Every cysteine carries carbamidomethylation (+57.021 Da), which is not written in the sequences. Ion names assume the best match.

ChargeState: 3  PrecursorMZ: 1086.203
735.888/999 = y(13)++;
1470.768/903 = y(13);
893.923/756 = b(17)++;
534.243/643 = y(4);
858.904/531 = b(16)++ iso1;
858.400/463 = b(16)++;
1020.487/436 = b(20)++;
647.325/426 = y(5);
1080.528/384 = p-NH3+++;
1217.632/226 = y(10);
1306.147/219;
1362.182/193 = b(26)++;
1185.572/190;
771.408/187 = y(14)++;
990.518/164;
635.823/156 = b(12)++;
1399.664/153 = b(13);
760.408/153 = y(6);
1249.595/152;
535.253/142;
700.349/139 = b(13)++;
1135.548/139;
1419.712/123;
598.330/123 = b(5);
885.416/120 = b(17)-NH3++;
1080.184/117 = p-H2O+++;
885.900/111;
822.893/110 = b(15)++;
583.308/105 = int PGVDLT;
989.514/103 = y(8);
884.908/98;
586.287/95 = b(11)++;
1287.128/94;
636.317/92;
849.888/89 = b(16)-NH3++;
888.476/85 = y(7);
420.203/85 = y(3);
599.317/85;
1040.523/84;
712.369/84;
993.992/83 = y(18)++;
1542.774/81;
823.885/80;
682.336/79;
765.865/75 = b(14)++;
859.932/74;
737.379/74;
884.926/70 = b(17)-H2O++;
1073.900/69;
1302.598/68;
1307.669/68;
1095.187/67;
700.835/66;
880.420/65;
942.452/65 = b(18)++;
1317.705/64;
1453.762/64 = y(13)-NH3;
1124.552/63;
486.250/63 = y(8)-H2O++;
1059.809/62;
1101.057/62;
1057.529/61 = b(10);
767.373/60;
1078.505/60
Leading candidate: DLRNVSTGDVNVEMNAAPGVDLTQLLNNMR
Confidence: very high, 99%
Other contenders: none
Modifications: none
Elemental formula: C134H226N42O48S2
Calculated mass: 3255.5976 Da
Share of listed intensity explained: 74%
Bonds covered: 17 of 29
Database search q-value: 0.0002
Protein: Keratin, type I cytoskeletal 10 (KRT10, P13645)
Position in protein: 293-322

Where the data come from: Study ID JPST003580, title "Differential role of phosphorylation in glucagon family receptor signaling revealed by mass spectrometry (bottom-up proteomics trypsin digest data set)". organism=Homo sapiens. The sample: strain: FreeStyle 293-F; material: cells; treatment: vehicle (DMSO); time: 10 min. Digestion: trypsin.